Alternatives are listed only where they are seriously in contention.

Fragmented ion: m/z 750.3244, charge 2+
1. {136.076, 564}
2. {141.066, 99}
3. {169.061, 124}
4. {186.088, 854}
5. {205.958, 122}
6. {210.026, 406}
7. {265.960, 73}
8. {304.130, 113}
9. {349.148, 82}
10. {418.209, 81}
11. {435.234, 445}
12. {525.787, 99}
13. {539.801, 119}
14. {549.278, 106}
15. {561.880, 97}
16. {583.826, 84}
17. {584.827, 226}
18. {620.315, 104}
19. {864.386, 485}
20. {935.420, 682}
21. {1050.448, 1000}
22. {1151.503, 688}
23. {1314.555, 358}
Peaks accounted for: [(136.076, "Y immonium"), (169.061, "b2-NH3"), (186.088, "b2"), (349.148, "b3"), (418.209, "y3-NH3"), (435.234, "y3"), (549.278, "y4"), (620.315, "y5"), (864.386, "y7"), (935.420, "y8"), (1050.448, "y9"), (1151.503, "y10"), (1314.555, "y11")]
Putative peptide: ANYTDADEANPYR (confidence 0.99)
PTMs: none; Calculated monoisotopic mass: 1498.6325 Da; Bonds covered: 8 of 12; Order not fixed by the main ion series: A1-N2, D7-E8, P11-R13

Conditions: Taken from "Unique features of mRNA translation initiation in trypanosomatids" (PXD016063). Organisms in this study: Leishmania tarentolae and Trypanosoma cruzi strain CL Brener. Digestion of the proteins employed trypsin. Measured on Q Exactive.